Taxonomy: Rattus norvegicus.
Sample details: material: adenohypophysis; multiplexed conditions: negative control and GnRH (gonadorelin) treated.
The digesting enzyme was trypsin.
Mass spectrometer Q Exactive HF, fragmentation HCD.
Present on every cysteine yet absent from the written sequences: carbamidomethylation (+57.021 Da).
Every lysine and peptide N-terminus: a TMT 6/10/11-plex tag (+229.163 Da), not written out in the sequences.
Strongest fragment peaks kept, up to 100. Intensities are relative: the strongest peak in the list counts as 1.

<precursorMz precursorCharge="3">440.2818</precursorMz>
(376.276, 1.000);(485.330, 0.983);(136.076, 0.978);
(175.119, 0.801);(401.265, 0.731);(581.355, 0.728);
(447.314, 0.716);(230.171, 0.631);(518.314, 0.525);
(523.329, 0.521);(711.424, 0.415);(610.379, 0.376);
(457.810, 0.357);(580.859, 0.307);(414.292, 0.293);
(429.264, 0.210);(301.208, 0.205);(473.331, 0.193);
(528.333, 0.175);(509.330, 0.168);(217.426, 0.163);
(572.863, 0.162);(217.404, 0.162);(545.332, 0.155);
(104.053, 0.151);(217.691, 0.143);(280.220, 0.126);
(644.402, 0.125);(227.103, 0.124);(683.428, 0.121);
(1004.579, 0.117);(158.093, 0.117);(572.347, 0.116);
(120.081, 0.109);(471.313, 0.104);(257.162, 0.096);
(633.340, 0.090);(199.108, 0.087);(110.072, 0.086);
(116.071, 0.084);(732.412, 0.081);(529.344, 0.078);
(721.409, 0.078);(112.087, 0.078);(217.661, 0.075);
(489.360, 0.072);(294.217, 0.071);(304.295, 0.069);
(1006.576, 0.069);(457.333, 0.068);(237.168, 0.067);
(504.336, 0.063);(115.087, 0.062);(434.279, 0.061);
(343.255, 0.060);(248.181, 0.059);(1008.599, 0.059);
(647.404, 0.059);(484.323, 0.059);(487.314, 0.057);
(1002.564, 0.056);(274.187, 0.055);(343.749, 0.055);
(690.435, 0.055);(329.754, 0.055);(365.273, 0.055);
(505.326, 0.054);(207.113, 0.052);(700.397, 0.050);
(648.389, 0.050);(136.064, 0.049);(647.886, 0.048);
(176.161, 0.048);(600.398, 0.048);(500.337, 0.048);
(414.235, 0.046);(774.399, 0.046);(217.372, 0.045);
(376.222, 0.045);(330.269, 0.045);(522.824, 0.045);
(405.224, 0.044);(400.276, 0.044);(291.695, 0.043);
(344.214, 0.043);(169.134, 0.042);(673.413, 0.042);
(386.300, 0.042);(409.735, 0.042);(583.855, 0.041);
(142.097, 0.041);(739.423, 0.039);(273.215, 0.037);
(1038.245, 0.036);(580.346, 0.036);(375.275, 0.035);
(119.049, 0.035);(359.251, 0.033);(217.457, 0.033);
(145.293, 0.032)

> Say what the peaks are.
175.119 (y1 +R), 274.187 (y2 +V), 405.224 (y3 +M), 518.314 (y4 +L), 633.340 (y5 +D), 732.412 (y6 +V), 294.217 (b1^2 +K), 343.749 (b2^2 +V), 401.265 (b3^2 +D), 457.810 (b4^2 +L), 523.329 (b5^2 +M), 572.863 (b6^2 +V), 158.093 (y1-NH3), 257.162 (y2-NH3), 434.279 (parent-H2O^3), 104.053 (immonium M), 112.087 (immonium R-NH3), 230.171 (cleaved tag)

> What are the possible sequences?
KVDLMVR (confident)

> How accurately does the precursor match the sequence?
The calculated value is m/z 440.2809, and the resulting error is +2.1 ppm.